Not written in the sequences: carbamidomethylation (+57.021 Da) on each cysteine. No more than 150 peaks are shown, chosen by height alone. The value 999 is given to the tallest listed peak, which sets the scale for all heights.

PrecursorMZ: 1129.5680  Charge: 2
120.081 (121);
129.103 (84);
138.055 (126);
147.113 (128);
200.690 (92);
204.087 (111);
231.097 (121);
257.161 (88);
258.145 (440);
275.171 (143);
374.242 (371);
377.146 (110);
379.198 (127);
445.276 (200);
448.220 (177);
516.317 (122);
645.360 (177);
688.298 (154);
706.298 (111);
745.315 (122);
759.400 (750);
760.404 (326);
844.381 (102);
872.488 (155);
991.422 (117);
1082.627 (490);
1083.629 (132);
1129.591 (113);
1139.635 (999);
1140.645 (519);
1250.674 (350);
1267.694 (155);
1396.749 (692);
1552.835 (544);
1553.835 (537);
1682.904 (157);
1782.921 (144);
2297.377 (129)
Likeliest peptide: VGDGFTEGVEQGPLINEAAVQK
Reliability: 99%
Close rivals: none close
Formula: C98H156N26O35
Monoisotopic mass: 2257.1226 Da
Precursor error: -0.5 ppm
Intensity explained: 89%
Bond coverage: 14 of 21
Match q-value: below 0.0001
Protein's organism: Solanum lycopersicum
Measured neutral mass: 2257.121 Da
Order taken from the database: V1-F5, T6-E7, G8-V9, P13-L14
Labelled peaks: 147.113 y1+, 275.171 y2+, 374.242 y3+, 445.276 y4+, 516.317 y5+, 645.360 y6+, 759.400 y7+, 872.488 y8+, 1082.627 y10+, 1139.635 y11+, 1267.694 y12+, 1396.749 y13+, 1552.835 y15+, 1782.921 y17+, 706.298 b7+, 991.422 b10+, 257.161 y2-H2O+, 258.145 y2-NH3+, 1250.674 y12-NH3+, 688.298 b7-H2O+, 745.315 b8-H2O+, 844.381 b9-H2O+, 129.103 a2+, 231.097 internal TE, 377.146 internal GDGF, 120.081 immonium F, 760.404 y7+ isotope, 1083.629 y10+ isotope, 1140.645 y11+ isotope, 1553.835 y15+ isotope

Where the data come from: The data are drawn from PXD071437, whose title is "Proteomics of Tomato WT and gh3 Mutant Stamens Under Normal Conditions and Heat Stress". Origin (species): Solanum lycopersicum. Peptides were generated by digestion with trypsin. The data come from Q Exactive.